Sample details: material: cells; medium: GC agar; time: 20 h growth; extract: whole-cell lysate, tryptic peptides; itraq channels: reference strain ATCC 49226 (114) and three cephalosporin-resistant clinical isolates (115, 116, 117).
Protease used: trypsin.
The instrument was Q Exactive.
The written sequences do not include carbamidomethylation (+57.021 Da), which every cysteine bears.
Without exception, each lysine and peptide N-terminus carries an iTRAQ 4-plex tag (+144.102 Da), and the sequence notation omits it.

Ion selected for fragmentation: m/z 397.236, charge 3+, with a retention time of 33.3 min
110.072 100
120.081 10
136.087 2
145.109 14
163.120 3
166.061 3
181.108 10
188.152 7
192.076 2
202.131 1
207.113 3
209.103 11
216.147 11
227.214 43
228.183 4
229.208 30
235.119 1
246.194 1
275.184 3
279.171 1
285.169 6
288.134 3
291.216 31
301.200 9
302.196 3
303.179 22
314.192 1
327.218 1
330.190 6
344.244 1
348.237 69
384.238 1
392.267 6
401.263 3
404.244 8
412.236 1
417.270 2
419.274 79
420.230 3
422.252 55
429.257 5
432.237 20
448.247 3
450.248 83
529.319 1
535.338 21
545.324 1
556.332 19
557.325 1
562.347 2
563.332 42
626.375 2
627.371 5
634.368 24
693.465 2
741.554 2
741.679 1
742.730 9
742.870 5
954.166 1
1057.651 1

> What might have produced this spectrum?
ASFLAHAGK
Match probability: 0.99

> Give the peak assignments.
110.072 = H immonium, 120.081 = F immonium, 145.109 = whole tag, 181.108 = AH-CO internal, 188.152 = a1, 209.103 = AH internal, 216.147 = b1, 275.184 = a2, 285.169 = b2-H2O, 291.216 = y1, 303.179 = b2, 314.192 = y5²⁺, 348.237 = y2, 401.263 = y3-H2O, 419.274 = y3, 422.252 = a3, 432.237 = b3-H2O, 450.248 = b3, 535.338 = a4, 545.324 = b4-H2O, 556.332 = y4, 563.332 = b4, 627.371 = y5, 634.368 = b5

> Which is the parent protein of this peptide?
Carbon starvation protein A (cstA, A0A1D3G5U4), residues 603 to 611; number of other genes with the same peptide: 1.

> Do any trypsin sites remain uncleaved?
No missed cleavages.

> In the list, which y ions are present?
y1, y2, y3, y4 and y5.